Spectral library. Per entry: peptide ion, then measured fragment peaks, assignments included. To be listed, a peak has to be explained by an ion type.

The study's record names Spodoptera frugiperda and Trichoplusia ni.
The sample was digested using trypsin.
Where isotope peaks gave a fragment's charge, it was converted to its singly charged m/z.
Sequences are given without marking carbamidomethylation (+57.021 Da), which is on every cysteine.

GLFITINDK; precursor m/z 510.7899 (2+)
120.081(63.1) "imm F",129.102(3.0) "y1-H2O",143.118(40.8) "a2",147.113(8.3) "y1",
171.113(13.0) "b2",187.144(2.7) "int IT-CO",197.128(2.2) "int IT-H2O",215.139(6.5) "int IT",
233.165(33.5) "int LF-CO",261.160(10.5) "int LF",262.140(9.7) "y2",318.181(22.0) "b3",
329.183(2.2) "int TIN",359.156(7.2) "y3-NH3",362.206(5.7) "int FIT",376.184(25.0) "y3",
444.211(1.9) "int TIND",489.264(21.2) "y4",501.786(3.3) "precursor-H2O²⁺",590.314(100.0) "y5",
703.397(52.4) "y6",850.468(47.2) "y7"
Confidence in the match: very strong

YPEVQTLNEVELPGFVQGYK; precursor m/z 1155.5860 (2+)
136.076(2.9) "imm Y",227.102(6.4) "int PE",261.124(5.6) "b2",326.171(8.2) "int PEV",
390.165(15.8) "b3",401.217(4.9) "int PGFV",489.233(8.1) "b4",495.258(14.4) "y4",
594.315(6.1) "y5",895.471(100.0) "y8",1008.556(13.5) "y9",1137.602(16.2) "y10",
1236.663(7.6) "y11",1479.735(5.3) "y13"
Confidence in the match: very strong

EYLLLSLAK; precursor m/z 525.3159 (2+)
136.076(12.9) "imm Y",147.113(11.5) "y1",199.180(15.4) "int LL-CO",201.123(10.6) "y2-NH3",
218.150(19.0) "y2",227.176(9.7) "int LL",265.117(64.2) "a2",293.114(11.3) "b2",
314.206(11.5) "y3-NH3",388.188(49.8) "b3-H2O",418.266(65.7) "y4",531.349(94.5) "y5",
644.436(100.0) "y6",757.519(61.4) "y7"
Confidence in the match: very strong

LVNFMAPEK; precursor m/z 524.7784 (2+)
120.081(1.4) "imm F",129.102(1.9) "y1-H2O",130.086(1.5) "y1-NH3",147.113(4.7) "y1",
185.165(66.1) "a2",213.160(20.7) "b2",214.119(3.5) "int VN",227.103(5.4) "int PE",
234.124(7.1) "int NF-CO",262.119(7.0) "int NF",276.156(2.1) "y2",279.116(1.8) "int FM",
298.140(1.4) "int APE",327.203(8.0) "b3",355.198(4.1) "y3-H2O",373.208(65.8) "y3",
393.159(9.6) "int NFM",426.235(1.4) "y4-H2O",444.246(24.9) "y4",446.277(1.4) "a4",
464.195(4.2) "int NFMA",474.271(1.3) "b4",575.286(18.2) "y5",722.355(21.5) "y6",
819.371(10.6) "y7-NH3",836.398(100.0) "y7",918.439(2.2) "y8-NH3",935.467(17.3) "y8"
Confidence in the match: very strong